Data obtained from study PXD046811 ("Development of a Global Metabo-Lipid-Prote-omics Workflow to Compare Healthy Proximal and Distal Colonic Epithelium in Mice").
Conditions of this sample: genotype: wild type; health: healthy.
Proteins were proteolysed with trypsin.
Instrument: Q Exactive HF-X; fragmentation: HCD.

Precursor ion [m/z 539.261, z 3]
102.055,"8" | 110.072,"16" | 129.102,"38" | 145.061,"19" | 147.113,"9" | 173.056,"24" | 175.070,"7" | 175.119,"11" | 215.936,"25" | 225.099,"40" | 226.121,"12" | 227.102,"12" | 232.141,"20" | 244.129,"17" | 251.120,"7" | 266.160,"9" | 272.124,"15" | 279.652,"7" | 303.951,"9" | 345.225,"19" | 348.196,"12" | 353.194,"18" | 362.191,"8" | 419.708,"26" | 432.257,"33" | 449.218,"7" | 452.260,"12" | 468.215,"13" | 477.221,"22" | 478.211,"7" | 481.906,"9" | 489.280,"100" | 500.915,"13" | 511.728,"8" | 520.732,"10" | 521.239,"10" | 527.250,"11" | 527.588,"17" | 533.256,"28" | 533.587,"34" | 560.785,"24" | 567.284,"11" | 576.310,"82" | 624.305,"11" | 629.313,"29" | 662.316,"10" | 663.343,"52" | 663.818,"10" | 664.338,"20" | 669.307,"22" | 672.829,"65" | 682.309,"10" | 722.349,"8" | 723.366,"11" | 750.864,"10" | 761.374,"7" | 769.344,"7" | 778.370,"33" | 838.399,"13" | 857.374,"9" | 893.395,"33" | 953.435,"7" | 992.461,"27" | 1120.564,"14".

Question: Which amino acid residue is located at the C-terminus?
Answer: Residue: arginine (R).

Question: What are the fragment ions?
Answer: 175.119 is y1; 232.141 is y2; 345.225 is y3; 432.257 is y4; 489.280 is y5; 576.310 is y6; 663.343 is y7; 778.370 is y8; 893.395 is y9; 992.461 is y10; 1120.564 is y11; 560.785 is y11++; 629.313 is y12++; 672.829 is y13++; 750.864 is y15++; 500.915 is y15+++; 173.056 is b2; 272.124 is b3; 624.305 is b6; 362.191 is b7++; 838.399 is b8; 419.708 is b8++; 953.435 is b9; 477.221 is b9++; 520.732 is b10++; 279.652 is y6-H2O++; 663.818 is y13-H2O++; 478.211 is b5-H2O; 353.194 is b7-H2O++; 468.215 is b9-H2O++; 511.728 is b10-H2O++; 145.061 is a2; 244.129 is a3; 533.256 is precursor-H2O+++; 533.587 is precursor-NH3+++; 175.070 is internal SS; 225.099 is internal SH; 266.160 is internal HK; 452.260 is internal VSHK; 110.072 is imm H; 521.239 is b10++ 13C

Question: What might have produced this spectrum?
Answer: N[Deamidated]GVSHKVDDSSGSIGR (confidence 0.98)